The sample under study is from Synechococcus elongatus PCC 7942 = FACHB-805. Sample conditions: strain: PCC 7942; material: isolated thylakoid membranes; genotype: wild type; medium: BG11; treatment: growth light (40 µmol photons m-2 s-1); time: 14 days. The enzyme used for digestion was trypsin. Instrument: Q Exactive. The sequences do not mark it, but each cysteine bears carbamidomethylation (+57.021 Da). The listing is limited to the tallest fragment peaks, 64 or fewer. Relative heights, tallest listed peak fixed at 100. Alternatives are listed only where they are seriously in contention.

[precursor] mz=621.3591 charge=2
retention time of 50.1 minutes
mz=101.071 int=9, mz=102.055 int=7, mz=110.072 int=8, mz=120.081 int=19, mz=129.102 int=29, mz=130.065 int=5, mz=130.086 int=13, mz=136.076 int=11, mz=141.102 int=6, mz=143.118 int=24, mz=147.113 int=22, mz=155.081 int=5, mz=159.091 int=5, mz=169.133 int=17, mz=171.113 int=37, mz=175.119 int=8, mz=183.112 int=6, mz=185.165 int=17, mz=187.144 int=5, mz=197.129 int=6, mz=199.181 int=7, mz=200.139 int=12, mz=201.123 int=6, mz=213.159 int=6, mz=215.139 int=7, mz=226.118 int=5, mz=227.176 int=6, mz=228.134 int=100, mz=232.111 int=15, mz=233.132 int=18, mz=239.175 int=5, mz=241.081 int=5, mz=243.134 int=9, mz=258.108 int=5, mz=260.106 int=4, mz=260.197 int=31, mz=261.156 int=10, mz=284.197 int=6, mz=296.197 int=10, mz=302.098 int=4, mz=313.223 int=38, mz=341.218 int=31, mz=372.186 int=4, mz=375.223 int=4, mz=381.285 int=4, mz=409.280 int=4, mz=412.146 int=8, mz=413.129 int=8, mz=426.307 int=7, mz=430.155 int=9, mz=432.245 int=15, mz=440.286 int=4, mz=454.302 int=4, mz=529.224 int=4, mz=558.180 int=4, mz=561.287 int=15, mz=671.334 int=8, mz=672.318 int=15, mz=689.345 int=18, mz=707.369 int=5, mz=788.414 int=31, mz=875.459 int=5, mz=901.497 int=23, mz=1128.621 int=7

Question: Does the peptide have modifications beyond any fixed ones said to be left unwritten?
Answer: No, nothing to report.

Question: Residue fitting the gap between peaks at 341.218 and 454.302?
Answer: The step is 113.084; leucine or isoleucine (L/I) has residue mass 113.084 and matches it.

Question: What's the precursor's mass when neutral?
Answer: Computed: 1240.704 Da. Method: (m/z − 1.00728) × 2.

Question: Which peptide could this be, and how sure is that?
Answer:
- LGGLLVQEGDLK, probability 0.99

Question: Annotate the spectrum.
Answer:
101.071  Q immonium
102.055  E immonium
129.102  y1-H2O+
130.086  y1-NH3+
143.118  a2+
147.113  y1+
171.113  b2+
185.165  int. LV-CO
199.181  int. LL-CO
200.139  a3+
213.159  int. LV
227.176  int. LL
228.134  b3+
258.108  int. QE
260.197  y2+
284.197  int. GLL
302.098  int. EGD
313.223  a4+
341.218  b4+
375.223  y3+
426.307  a5+
430.155  int. QEGD
432.245  y4+
454.302  b5+
561.287  y5+
671.334  y6-H2O+
672.318  y6-NH3+
689.345  y6+
788.414  y7+
901.497  y8+
1128.621  y11+

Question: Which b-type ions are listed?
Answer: b2, b3, b4 and b5.

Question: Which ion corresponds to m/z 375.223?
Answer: That's y3+ at m/z 375.223, in other words the last 3 residues (DLK), charge 1+.

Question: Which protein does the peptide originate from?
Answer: TPR repeat-containing protein Synpcc7942_0270 (Synpcc7942_0270, P42460), residues 214 to 225.

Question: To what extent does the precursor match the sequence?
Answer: Calculation gives m/z 621.3586, hence an error of +0.8 ppm.